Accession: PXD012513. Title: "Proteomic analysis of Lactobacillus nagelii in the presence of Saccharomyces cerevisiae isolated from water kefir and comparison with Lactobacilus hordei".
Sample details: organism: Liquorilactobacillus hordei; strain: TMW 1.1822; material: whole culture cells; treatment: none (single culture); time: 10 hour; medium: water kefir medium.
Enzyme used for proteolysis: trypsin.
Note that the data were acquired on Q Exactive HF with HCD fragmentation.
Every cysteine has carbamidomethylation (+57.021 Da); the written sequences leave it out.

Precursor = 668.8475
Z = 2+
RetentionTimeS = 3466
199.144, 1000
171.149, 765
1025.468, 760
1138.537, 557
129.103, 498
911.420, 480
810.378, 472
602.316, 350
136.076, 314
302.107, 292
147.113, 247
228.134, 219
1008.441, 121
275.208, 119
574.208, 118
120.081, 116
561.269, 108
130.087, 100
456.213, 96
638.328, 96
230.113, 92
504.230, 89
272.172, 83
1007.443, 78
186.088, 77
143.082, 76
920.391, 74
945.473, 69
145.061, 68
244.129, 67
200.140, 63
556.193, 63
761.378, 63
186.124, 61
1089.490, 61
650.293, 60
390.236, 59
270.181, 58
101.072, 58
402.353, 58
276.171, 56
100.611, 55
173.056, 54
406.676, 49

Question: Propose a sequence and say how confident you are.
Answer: VVINTGDNFTTR [99%]

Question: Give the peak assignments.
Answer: 199.144 b2, 171.149 a2, 1025.468 y9, 1138.537 y10, 911.420 y8, 810.378 y7, 228.134 int IN, 1008.441 y9-NH3, 120.081 F immonium, 561.269 y10-NH3 2+, 456.213 y8 2+, 638.328 y5, 504.230 y9-H2O 2+, 1007.443 y9-H2O, 145.061 int GD-CO, 200.140 int IN-CO, 276.171 y2, 173.056 int GD

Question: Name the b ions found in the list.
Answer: b2.